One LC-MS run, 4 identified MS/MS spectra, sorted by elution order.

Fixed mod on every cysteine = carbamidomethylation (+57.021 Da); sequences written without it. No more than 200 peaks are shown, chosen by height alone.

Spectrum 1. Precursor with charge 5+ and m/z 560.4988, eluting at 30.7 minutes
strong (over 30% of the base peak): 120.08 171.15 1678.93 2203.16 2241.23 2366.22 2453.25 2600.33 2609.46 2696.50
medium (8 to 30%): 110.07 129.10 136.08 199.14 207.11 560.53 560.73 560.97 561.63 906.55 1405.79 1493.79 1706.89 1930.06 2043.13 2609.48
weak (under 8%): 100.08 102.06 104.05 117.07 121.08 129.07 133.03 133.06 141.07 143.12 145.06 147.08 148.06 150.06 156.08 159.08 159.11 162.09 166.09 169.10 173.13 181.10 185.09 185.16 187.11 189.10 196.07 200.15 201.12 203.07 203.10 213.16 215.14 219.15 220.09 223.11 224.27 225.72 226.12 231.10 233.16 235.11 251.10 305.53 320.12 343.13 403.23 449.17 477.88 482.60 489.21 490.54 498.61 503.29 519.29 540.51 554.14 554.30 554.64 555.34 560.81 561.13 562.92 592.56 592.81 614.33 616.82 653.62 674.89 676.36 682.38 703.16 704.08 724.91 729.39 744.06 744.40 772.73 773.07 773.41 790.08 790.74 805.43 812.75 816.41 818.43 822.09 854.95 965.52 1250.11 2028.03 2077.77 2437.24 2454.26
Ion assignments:
156.08,y(1)
1930.06,y(14)
965.52,y(14)(2+)
2043.13,y(15)
2203.16,y(16)
2366.22,y(17)
2453.25,y(18)
818.43,y(18)(3+)
2600.33,y(19)
199.14,b(2)
1405.79,y(10)-NH3
171.15,a(2)
173.13,IS-CO internal
201.12,IS internal
207.11,FS-CO internal
223.11,SY-CO internal
235.11,FS internal
251.10,SY internal
102.06,Imm-E
110.07,Imm-H
120.08,Imm-F
136.08,Imm-Y
121.08,Imm-F isotope
200.15,b(2) isotope
2454.26,y(18) isotope
Interpretation: VVFSYCISYKELKHERRRKYH
Probability correct: 0.90
PTMs: only the fixed ones | Chemical formula: C127H196N38O32S | Calculated mass: 2797.4599 Da | Precursor mass error: -0.8 ppm | Precursor neutral mass: 2797.458 Da | Stretches of unproven order: S8-Y20

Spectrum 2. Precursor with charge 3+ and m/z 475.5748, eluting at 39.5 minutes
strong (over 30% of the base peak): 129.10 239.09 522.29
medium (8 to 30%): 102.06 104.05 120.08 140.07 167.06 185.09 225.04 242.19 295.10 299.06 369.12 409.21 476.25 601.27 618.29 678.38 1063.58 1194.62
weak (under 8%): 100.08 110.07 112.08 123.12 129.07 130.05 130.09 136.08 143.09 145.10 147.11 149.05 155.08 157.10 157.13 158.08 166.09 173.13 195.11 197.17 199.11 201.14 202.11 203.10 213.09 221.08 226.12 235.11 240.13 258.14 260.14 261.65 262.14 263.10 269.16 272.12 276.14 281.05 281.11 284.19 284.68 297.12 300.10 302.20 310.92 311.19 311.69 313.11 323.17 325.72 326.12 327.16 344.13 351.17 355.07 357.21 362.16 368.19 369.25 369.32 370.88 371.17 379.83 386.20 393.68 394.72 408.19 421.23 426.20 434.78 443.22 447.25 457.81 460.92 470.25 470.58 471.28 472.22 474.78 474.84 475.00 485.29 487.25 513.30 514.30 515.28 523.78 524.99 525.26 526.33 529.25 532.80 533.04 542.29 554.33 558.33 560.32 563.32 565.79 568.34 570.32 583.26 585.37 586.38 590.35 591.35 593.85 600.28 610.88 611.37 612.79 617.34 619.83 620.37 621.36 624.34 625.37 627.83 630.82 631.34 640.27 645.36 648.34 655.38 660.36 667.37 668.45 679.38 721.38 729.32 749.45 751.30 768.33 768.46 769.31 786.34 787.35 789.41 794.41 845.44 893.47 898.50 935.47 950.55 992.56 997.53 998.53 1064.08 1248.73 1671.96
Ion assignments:
166.09,y(1)
281.11,y(2)
409.21,y(3)
522.29,y(4)
261.65,y(4)(2+)
621.36,y(5)
311.19,y(5)(2+)
678.38,y(6)
1063.58,y(9)
1194.62,y(10)
648.34,y(11)(2+)
263.10,y(2)-H2O
789.41,y(7)-NH3
394.72,y(7)-H2O(2+)
523.78,y(9)-NH3(2+)
213.09,b(2)-H2O
344.13,b(3)-H2O
472.22,b(4)-H2O
601.27,b(5)-H2O
729.32,b(6)-H2O
786.34,b(7)-H2O
393.68,b(7)-H2O(2+)
102.06,a(1)
203.10,a(2)
357.21,LKD internal
368.19,KEQ-H2O internal
386.20,KEQ internal
443.22,KEQG internal
104.05,Imm-M
120.08,Imm-F
679.38,y(6) isotope
787.35,b(7)-H2O isotope
Interpretation: ETMKEQGVLKDF
Probability correct: 0.99
PTMs: none | Chemical formula: C62H101N15O21S | Calculated mass: 1423.7017 Da | Precursor mass error: +0.6 ppm | Precursor neutral mass: 1423.703 Da | Stretches of unproven order: K4-Q6

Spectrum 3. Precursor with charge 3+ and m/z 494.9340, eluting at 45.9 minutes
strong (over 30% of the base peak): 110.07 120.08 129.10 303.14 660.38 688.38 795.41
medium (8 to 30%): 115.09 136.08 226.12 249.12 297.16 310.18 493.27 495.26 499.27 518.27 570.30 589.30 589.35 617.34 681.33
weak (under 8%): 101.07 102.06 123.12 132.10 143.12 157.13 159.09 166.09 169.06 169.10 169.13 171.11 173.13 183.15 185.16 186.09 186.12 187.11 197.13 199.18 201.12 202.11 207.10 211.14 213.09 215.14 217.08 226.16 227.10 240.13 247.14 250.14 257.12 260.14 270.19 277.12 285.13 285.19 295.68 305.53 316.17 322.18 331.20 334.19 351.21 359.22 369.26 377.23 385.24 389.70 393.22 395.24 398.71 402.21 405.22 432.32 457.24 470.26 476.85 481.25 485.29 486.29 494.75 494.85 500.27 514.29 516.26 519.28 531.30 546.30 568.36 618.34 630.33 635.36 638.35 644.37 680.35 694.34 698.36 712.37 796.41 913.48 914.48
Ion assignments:
166.09,y(1)
303.14,y(2)
402.21,y(3)
499.27,y(4)
250.14,y(4)(2+)
570.30,y(5)
698.36,y(6)
795.41,y(7)
247.14,b(2)
518.27,b(4)
617.34,b(5)
688.38,b(6)
393.22,b(7)(2+)
913.48,b(8)
457.24,b(8)(2+)
285.13,y(2)-H2O
681.33,y(6)-NH3
389.70,y(7)-NH3(2+)
385.24,b(3)-H2O
589.35,a(5)
660.38,a(6)
143.12,VA-CO internal
169.10,AP internal
169.13,PV-CO internal
171.11,VA internal
197.13,PV internal
226.12,PQ internal
297.16,APQ internal
334.19,PVH internal
405.22,APVH internal
493.27,PQAPV internal
630.33,PQAPVH internal
101.07,Imm-Q
110.07,Imm-H
120.08,Imm-F
500.27,y(4) isotope
519.28,b(4) isotope
618.34,b(5) isotope
796.41,y(7) isotope
Interpretation: VFRDVAPQAPVHF
Probability correct: 0.99
PTMs: none | Chemical formula: C70H103N19O17 | Calculated mass: 1481.7779 Da | Precursor mass error: +1.5 ppm | Precursor neutral mass: 1481.780 Da | Stretches of unproven order: V1-F2, R3-D4

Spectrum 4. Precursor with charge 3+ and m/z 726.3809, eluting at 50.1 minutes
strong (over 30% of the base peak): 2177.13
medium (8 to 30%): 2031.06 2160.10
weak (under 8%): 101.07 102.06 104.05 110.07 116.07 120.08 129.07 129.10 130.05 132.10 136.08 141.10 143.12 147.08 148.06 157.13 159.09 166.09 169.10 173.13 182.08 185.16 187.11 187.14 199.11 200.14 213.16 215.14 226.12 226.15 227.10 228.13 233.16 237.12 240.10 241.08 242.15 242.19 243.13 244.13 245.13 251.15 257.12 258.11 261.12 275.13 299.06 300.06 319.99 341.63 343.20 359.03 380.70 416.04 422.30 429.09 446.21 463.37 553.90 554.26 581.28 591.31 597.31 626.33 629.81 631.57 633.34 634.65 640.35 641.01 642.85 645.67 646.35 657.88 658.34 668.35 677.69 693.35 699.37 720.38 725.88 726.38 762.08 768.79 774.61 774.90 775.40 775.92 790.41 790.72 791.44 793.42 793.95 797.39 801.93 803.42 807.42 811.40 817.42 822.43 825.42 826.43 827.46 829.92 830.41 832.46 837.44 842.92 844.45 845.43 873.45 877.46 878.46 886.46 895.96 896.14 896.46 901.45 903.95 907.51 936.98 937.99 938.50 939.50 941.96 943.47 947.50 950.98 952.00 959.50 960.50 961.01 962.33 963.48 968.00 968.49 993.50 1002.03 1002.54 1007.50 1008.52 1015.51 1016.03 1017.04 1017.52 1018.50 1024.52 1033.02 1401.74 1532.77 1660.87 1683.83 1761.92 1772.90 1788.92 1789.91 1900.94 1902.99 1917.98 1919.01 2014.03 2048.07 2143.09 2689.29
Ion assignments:
147.08,y(1)
275.13,y(2)
968.00,y(16)(2+)
243.13,b(2)
803.42,b(6)
1018.50,b(9)
1401.74,b(12)
1532.77,b(13)
1660.87,b(14)
1789.91,b(15)
1902.99,b(16)
952.00,b(16)(2+)
2031.06,b(17)
1016.03,b(17)(2+)
129.07,y(1)-H2O
130.05,y(1)-NH3
257.12,y(2)-H2O
258.11,y(2)-NH3
1917.98,y(16)-NH3
959.50,y(16)-NH3(2+)
822.43,b(14)-NH3(2+)
1772.90,b(15)-NH3
886.46,b(15)-H2O(2+)
2014.03,b(17)-NH3
215.14,a(2)
1761.92,a(15)
720.38,parent-H2O(3+)
726.38,parent(3+)
2177.13,parent
101.07,Imm-Q
102.06,Imm-E
104.05,Imm-M
120.08,Imm-F
159.09,Imm-W
244.13,b(2) isotope
Interpretation: IEWFRAGSALNRMKELQQ
Probability correct: 0.90
PTMs: none | Chemical formula: C96H153N29O27S | Calculated mass: 2176.1211 Da | Precursor mass error: -0.1 ppm | Precursor neutral mass: 2176.121 Da | Stretches of unproven order: I1-E2, W3-A6, G7-A9, L10-R12

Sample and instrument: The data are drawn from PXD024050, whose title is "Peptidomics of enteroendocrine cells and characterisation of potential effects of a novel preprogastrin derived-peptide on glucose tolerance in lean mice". The material is from Mus musculus. Proteolytic digestion was not part of the sample preparation. MS/MS acquired on Q Exactive.